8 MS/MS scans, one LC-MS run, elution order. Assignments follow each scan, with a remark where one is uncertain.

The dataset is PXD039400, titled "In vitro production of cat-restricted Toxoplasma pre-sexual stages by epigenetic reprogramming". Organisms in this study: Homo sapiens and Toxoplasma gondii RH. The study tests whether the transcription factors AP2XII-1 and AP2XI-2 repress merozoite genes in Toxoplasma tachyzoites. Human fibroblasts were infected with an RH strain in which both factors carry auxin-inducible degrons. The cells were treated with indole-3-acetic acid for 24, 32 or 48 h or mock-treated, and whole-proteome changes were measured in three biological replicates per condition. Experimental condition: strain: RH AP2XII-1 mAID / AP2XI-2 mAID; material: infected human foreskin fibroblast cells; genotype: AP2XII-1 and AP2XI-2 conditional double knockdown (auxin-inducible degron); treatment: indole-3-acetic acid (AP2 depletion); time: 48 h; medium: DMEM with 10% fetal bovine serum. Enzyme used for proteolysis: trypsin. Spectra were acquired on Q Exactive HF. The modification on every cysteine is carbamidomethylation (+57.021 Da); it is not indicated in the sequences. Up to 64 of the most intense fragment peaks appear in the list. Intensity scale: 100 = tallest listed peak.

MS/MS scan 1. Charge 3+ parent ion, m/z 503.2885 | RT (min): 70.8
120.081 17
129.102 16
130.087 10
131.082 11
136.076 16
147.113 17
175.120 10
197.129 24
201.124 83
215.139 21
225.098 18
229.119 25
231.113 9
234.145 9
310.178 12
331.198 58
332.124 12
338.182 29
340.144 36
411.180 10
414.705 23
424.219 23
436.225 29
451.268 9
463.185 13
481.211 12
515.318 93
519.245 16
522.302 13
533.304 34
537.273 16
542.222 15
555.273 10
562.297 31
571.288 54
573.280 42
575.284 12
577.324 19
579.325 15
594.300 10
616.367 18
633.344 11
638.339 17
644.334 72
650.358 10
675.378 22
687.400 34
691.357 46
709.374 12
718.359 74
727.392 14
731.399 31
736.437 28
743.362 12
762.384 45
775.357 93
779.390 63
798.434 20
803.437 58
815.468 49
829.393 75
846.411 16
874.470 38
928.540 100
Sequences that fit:
1. EIISHLQATPSLAK - 99%
Calculated monoisotopic mass: 1506.8406 Da; Cleavages seen: 7 of 13; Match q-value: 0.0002; Source protein: Lectin family protein (BN1205_075500, A0A0F7UWS3); Precursor neutral mass: 1506.844 Da
Peaks accounted for:
ion	m/z
y1-H2O+	129.102
y1-NH3+	130.087
y1+	147.113
y2-NH3+	201.124
a2+	215.139
internal ISH	338.182
internal IISH	451.268
y5+	515.318
y10++	533.304
b5-H2O+	562.297
y6+	616.367
b6-H2O+	675.378
y7+	687.400
y8-NH3+	798.434
b7-H2O+	803.437
y8+	815.468
b8-H2O+	874.470
y9+	928.540
Another precursor seems to contribute: SAQFFNYK (2+, m/z 502.75): y2+ 310.178, y3+ 424.219, y4+ 571.288, y5+ 718.359, y6+ 846.411

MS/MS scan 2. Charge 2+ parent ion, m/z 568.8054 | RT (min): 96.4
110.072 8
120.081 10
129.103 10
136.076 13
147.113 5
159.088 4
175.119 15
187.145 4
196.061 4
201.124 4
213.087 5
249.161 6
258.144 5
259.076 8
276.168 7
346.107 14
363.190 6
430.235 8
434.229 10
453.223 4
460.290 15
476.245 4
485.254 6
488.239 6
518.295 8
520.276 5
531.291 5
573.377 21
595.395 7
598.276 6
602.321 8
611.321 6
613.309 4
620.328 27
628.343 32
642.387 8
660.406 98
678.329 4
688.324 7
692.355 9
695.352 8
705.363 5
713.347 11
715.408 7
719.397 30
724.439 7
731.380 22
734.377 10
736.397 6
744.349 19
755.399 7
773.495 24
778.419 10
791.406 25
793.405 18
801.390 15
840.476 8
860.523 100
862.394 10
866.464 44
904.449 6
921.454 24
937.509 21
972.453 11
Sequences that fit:
1. EM[Oxidation]SLSLTALR - 99%
Calculated monoisotopic mass: 1135.5907 Da; Cleavages seen: 6 of 9; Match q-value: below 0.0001; Precursor neutral mass: 1135.596 Da
Peaks accounted for:
ion	m/z
y1+	175.119
b2-CH4SO+	213.087
b2-H2O+	259.076
b3-H2O+	346.107
y4+	460.290
y5+	573.377
y6+	660.406
y7+	773.495
y8+	860.523

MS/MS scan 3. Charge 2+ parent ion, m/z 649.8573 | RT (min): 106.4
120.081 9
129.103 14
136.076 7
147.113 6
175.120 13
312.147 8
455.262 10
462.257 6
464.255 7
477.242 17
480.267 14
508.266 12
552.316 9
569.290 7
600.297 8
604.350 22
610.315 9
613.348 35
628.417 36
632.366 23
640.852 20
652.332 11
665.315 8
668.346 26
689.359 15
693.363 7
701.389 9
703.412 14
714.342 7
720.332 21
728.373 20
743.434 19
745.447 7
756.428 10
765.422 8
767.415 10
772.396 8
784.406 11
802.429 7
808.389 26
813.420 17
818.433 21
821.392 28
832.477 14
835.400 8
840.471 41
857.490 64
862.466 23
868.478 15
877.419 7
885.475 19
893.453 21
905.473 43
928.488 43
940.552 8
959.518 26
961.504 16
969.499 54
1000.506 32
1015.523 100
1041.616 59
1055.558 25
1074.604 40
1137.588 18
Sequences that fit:
1. QEALNDGVLALR - 80%
2. GLLSSLDHTSIR - 5%
More than one peptide fits the precursor and some of the fragments.
Precursor neutral mass: 1297.700 Da
Peaks accounted for (first sequence):
ion	m/z
y1+	175.120
y6+	628.417
p-H2O++	640.852
y8-NH3+	840.471
y8+	857.490
y10+	1041.616

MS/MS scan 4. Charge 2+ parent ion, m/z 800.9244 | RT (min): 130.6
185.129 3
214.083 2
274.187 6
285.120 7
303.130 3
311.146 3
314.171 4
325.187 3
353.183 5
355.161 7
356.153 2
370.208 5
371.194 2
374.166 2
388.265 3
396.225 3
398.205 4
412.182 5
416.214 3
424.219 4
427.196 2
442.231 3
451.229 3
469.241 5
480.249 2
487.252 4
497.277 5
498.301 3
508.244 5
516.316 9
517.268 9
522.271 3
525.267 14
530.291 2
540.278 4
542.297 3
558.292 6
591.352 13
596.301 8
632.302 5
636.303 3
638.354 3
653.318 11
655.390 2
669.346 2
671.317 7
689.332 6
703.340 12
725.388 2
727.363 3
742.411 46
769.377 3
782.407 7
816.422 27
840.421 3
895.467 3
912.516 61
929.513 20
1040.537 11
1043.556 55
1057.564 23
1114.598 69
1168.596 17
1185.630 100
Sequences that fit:
1. GSSALAAMIGPEQLQK - 90%
Calculated monoisotopic mass: 1599.8290 Da; Cleavages seen: 7 of 15; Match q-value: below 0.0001; Precursor neutral mass: 1599.834 Da
Peaks accounted for:
ion	m/z
b3-H2O+	214.083
b4-H2O+	285.120
b4+	303.130
internal EQL-H2O	353.183
internal PEQ	355.161
internal QLQ	370.208
internal EQL	371.194
b5-H2O+	398.205
internal GPEQ	412.182
b5+	416.214
b6-H2O+	469.241
b6+	487.252
y4-H2O+	498.301
y4+	516.316
a7+	530.291
b7-H2O+	540.278
b7+	558.292
internal PEQLQ	596.301
b8-H2O+	671.317
b8+	689.332
y6-NH3+	725.388
y6+	742.411
y7-NH3+	782.407
y8+	912.516
y9+	1043.556
y10+	1114.598
y11-NH3+	1168.596
y11+	1185.630
Another precursor seems to contribute: LAEVQQILADQDVR (2+, m/z 799.43): b2+ 185.129, y2+ 274.187, b3+ 314.171, y5+ 632.302, y6+ 703.340, y7+ 816.422, y8+ 929.513, y9+ 1057.564

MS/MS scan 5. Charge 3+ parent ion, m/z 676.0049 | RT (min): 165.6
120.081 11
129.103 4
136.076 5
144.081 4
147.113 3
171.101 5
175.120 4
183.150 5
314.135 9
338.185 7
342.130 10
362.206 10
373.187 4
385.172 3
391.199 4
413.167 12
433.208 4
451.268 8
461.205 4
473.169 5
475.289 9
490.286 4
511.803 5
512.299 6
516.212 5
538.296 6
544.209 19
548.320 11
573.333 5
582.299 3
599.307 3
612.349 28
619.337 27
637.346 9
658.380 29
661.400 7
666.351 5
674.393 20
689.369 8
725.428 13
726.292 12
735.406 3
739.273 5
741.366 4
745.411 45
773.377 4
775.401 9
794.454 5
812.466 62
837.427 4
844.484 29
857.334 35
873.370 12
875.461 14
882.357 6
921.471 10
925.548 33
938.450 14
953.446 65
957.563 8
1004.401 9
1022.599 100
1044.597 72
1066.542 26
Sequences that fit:
1. MPEDAPTDFPLSIHISQK - 99%
Calculated monoisotopic mass: 2024.9877 Da; Cleavages seen: 11 of 17; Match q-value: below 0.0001; Source protein: Clathrin heavy chain (BN1205_084360, B9PTE8); Precursor neutral mass: 2024.993 Da
Peaks accounted for:
ion	m/z
immonium F	120.081
y1-H2O+	129.103
y1+	147.113
internal PTD	314.135
internal SIH	338.185
internal PED	342.130
y3+	362.206
internal DAPT	385.172
internal PEDA	413.167
internal LSIH	451.268
internal PTDF	461.205
b4+	473.169
y4+	475.289
y9++	511.803
a5+	516.212
b5+	544.209
internal PLSIH	548.320
y5+	612.349
internal PLSIHI	661.400
y6+	725.428
y7-H2O+	794.454
y7+	812.466
b8+	857.334
y8+	925.548
b9+	1004.401
y9+	1022.599

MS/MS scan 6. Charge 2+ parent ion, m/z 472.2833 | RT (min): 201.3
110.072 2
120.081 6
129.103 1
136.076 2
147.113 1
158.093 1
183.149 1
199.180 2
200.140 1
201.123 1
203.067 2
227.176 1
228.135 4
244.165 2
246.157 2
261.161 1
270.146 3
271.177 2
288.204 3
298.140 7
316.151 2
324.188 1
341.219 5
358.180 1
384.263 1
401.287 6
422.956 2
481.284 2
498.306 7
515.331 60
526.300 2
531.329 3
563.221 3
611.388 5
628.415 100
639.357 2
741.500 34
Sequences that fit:
1. DSLLNLLR - 99%
Calculated monoisotopic mass: 942.5498 Da; Cleavages seen: 5 of 7; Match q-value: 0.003; Source protein: Heat shock protein 90, putative (BN1205_014980, A0A0F7UMP6); Precursor neutral mass: 942.552 Da
Peaks accounted for:
ion	m/z
y1-NH3+	158.093
internal LL-CO	199.180
internal LN-CO	200.140
internal SL	201.123
b2+	203.067
internal LL	227.176
internal LN	228.135
y2-NH3+	271.177
y2+	288.204
b3-H2O+	298.140
b3+	316.151
internal LLN	341.219
y3-NH3+	384.263
y3+	401.287
y4-NH3+	498.306
y4+	515.331
y5-NH3+	611.388
y5+	628.415
y6+	741.500

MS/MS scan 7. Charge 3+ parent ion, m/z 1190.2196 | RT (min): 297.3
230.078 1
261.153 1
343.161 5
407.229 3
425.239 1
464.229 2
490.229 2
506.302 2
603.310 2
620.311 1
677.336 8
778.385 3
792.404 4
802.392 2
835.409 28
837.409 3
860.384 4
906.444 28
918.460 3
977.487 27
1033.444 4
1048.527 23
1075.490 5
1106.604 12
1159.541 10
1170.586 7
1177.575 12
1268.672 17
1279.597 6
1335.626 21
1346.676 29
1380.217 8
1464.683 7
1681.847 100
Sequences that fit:
1. NDLFLSEVFHQAM[Oxidation]VDVNEEGTEAAAGTGGVMTGR - 90%
Calculated monoisotopic mass: 3567.6246 Da; Cleavages seen: 16 of 33; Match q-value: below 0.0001; Source protein: Plasminogen activator inhibitor 2 (SERPINB2, P05120); Precursor neutral mass: 3567.637 Da
Peaks accounted for:
ion	m/z
b2+	230.078
b3+	343.161
y4+	464.229
b4+	490.229
b5+	603.310
y6+	620.311
y7+	677.336
y8+	778.385
y9+	835.409
y10+	906.444
b8+	918.460
y11+	977.487
y12+	1048.527
y22-H2O++	1075.490
y13-H2O+	1159.541
y13+	1177.575
y15+	1335.626
y16+	1464.683

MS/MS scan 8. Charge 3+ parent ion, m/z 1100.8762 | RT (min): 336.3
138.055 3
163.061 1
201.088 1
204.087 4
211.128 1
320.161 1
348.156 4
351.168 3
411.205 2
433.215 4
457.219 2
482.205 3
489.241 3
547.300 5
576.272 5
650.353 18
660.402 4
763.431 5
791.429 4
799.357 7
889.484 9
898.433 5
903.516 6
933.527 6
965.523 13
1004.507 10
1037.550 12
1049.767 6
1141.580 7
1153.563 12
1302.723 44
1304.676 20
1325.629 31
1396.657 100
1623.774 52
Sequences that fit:
1. EPAAMVEAVTATVWPQNAETTVDSLLSQGER - 60%
Precursor neutral mass: 3299.607 Da
Peaks accounted for:
ion	m/z
b4-H2O+	351.168
b5-H2O+	482.205
y4+	489.241
y5+	576.272
b8+	799.357
y8+	889.484
b9+	898.433
y9+	1004.507
b12-H2O+	1153.563